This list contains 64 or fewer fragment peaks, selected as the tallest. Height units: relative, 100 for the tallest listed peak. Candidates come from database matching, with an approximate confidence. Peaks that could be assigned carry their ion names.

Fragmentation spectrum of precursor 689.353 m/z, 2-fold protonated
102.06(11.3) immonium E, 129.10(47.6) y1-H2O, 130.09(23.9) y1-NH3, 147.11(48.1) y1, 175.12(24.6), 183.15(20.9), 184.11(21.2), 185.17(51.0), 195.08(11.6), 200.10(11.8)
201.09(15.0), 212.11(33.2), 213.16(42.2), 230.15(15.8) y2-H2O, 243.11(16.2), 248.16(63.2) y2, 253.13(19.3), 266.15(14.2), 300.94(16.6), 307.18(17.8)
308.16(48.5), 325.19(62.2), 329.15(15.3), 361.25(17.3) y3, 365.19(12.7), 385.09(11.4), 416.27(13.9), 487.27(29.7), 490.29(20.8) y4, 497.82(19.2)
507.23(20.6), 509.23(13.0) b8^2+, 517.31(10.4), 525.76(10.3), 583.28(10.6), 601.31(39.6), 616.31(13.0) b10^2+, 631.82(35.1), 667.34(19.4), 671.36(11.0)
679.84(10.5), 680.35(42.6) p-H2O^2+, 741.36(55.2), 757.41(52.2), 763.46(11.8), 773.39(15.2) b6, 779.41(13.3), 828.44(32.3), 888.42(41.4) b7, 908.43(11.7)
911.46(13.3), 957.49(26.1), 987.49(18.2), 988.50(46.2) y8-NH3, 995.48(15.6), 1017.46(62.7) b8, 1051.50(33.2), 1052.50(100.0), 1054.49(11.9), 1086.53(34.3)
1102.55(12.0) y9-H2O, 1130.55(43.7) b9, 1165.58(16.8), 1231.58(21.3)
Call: TRDLTE(cam)DELTK (very low); else TRD(cam)LTEDELTK (very low); else (cam)-TRDLTEDELTK (very low)
The site of the modification is ambiguous.
Precursor neutral mass: 1376.691 Da

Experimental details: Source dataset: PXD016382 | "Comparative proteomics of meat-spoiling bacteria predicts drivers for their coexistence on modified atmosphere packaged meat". Sample conditions: material: bacterial cells; medium: meat simulation medium; time: exponential growth phase. Digestion protease: trypsin. The instrument was Q Exactive HF-X, and the fragmentation method was HCD.